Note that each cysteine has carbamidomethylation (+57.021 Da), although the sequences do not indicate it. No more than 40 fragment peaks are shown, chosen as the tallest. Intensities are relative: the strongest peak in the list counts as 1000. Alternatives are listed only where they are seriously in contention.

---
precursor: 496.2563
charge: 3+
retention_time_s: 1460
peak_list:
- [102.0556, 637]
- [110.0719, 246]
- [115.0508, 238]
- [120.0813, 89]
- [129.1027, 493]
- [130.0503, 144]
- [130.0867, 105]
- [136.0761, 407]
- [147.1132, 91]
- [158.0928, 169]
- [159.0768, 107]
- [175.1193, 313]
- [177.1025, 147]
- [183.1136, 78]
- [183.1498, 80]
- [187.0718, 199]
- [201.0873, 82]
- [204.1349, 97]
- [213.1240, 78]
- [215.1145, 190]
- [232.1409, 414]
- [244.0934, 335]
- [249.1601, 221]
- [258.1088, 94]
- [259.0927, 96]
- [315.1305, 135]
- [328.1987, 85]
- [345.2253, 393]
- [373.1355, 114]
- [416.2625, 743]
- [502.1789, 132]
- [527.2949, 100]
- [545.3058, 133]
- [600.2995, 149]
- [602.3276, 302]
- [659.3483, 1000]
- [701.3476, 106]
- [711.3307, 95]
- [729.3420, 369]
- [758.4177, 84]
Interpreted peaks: y1 +R (175.1193), y2 +G (232.1409), y3 +L (345.2253), y4 +A (416.2625), y5 +E (545.3058), y6 +G (602.3276), y7 +G (659.3483), y8 +V (758.4177), b5 (600.2995), b6 +E (729.3420), y1-NH3 (158.0928), y2-NH3 (215.1145), y3-NH3 (328.1987), y5-H2O (527.2949), b6-H2O (711.3307), a6 (701.3476), int GG (115.0508), int GE-CO (159.0768), int GE (187.0718), int EA (201.0873), int NE (244.0934), int GEA (258.1088), int EE (259.0927), int GGEA (315.1305), int NEE (373.1355), int NEEE (502.1789), immonium E (102.0556)
Putative peptide: KVNEEEVGGEALGR (prob. 99%)
Matched intensity: 75% | Bond coverage: 9 of 13 | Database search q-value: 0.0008 | Protein: Hemoglobin subunit beta (HBB, P02062) | Taxon: Equus caballus | Cleavage: one end was not made by the enzyme

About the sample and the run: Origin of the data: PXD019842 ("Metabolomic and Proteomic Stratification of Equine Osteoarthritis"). Taxonomy: Equus caballus. Sample conditions: material: synovial fluid; extract: native (no depletion). Digestion of the proteins employed trypsin. The instrument was Q Exactive.